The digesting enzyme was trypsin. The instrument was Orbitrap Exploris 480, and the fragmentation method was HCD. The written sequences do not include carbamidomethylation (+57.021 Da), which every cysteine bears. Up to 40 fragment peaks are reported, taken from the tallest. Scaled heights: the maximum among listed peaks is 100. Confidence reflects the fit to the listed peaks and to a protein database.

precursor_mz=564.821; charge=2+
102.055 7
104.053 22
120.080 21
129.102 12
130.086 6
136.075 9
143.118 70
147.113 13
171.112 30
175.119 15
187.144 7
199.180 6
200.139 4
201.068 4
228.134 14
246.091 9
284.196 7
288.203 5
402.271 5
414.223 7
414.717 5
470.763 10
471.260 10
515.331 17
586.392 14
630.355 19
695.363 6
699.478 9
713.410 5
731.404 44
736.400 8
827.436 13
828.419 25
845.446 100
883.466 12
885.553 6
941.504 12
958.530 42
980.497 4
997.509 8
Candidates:
1) GIINTDNLLR (prob. 99%)
PTMs: none; Monoisotopic mass: 1127.6299 Da; Explained intensity: 70%; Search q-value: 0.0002; Order not fixed by the main ion series: G1-I2, N7-L8
Ions assigned: {"a2": 143.118, "b2": 171.112, "y1": 175.119, "internal IN-CO": 200.139, "internal IN": 228.134, "b3": 284.196, "y2": 288.203, "y7-H2O^2": 414.223, "y7-NH3^2": 414.717, "y8-H2O^2": 470.763, "y8-NH3^2": 471.260, "y4": 515.331, "y5": 630.355, "y6": 731.404, "y7-H2O": 827.436, "y7-NH3": 828.419, "y7": 845.446, "y8-NH3": 941.504, "y8": 958.530}